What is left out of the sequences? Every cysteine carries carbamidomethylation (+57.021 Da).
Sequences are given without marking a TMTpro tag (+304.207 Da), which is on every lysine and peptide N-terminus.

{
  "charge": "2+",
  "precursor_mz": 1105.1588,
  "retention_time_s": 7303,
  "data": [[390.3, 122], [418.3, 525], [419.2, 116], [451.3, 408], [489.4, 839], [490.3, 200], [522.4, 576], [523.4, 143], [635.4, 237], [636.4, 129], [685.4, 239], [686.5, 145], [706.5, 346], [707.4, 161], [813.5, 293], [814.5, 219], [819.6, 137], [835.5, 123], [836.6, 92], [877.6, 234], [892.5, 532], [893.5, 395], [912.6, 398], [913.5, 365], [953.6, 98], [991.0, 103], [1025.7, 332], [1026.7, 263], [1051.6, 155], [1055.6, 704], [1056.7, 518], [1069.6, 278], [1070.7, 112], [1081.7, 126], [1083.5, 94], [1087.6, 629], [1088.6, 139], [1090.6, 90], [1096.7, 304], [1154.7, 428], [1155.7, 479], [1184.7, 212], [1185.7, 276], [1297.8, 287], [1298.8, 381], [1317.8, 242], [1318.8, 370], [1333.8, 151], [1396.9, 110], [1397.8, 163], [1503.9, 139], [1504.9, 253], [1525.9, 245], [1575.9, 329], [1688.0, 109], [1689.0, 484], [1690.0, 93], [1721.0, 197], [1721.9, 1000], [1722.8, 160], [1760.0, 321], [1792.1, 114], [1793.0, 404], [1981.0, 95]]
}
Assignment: LAPVQVLEYGEAIAK
Confidence in the match: 99%
Error: +0.7 ppm; Intensity explained: 50%; Bonds covered: 13 of 14; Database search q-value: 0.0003; Residues whose order the peaks leave open: P3-V4
Assigned peaks: {"b2": 489.4, "y7": 1055.6, "y2": 522.4, "y6": 892.5, "b1": 418.3, "y7 isotope": 1056.7, "b8": 1154.7, "y1": 451.3, "b6": 912.6, "y4": 706.5, "b7": 1025.7, "b5": 813.5, "y9": 1297.8, "b7 isotope": 1026.7, "b9": 1317.8, "b4": 685.4, "y3": 635.4, "y8": 1184.7, "b2 isotope": 490.3, "y13": 1721.0, "y4 isotope": 707.4, "y2 isotope": 523.4, "b11": 1503.9, "y3 isotope": 636.4, "y5": 835.5, "a1": 390.3, "b1 isotope": 419.2, "y14": 1792.1, "y10": 1396.9, "b13": 1688.0}

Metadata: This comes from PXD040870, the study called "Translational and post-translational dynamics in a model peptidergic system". This one is from Rattus norvegicus. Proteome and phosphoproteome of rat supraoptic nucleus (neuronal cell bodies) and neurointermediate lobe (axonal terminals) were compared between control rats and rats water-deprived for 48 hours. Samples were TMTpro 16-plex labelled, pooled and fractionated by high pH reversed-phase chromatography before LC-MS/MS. Peptides were produced with trypsin as the protease. Acquisition: CID on Orbitrap Fusion Lumos. MS2 resolution: low (0.5 m/z tolerance).